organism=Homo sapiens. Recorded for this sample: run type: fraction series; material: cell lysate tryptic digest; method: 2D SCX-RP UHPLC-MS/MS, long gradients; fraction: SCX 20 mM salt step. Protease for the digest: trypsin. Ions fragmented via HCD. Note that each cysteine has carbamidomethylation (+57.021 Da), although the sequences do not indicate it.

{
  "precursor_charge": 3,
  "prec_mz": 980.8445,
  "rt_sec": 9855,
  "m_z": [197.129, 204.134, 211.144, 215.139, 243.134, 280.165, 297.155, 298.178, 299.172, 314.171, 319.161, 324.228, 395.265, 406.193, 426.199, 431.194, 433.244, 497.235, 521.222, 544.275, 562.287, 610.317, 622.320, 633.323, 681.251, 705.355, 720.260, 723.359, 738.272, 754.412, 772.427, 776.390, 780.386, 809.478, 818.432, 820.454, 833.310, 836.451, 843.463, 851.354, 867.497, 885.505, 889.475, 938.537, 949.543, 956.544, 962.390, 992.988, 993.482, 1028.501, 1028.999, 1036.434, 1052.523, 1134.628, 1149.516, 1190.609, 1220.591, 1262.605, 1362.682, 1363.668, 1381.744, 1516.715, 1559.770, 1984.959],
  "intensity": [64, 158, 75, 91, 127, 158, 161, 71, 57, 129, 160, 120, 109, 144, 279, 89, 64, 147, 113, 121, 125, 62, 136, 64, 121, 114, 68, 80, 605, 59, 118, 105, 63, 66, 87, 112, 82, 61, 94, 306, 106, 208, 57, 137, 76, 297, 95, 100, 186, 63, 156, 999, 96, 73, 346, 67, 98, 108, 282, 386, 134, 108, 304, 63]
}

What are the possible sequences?
IEAFTPLLAPAQEPVTLLGQIGCDSN[+0.9840]GK, probability 0.99

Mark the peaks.
197.129 int(PV)
204.134 y2
211.144 int(PL)
215.139 a2
243.134 b2
280.165 int(PVT-18)
297.155 int(PAQ)
298.178 int(PVT)
299.172 int(LGQ)
314.171 b3
319.161 y3
324.228 int(PLL)
395.265 int(PLLA)
406.193 y4
426.199 int(PAQE)
521.222 y5
544.275 b5-18
562.287 b5
622.320 int(PAQEPV)
681.251 y6
720.260 y7-18
738.272 y7
754.412 b7-18
772.427 b7
780.386 y15^2
851.354 y8
867.497 b8-18
885.505 b8
938.537 b9-18
956.544 b9
962.390 y9-17
992.988 y19^2
993.482 y19^2 isotope
1028.501 y20^2
1036.434 y10
1149.516 y11
1262.605 y12
1381.744 b13
1559.770 y15
1984.959 y19

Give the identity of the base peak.
Ion: y10. m/z: 1036.434. Corresponds to the last 10 residues (GQIGCDSNGK), charge 1+.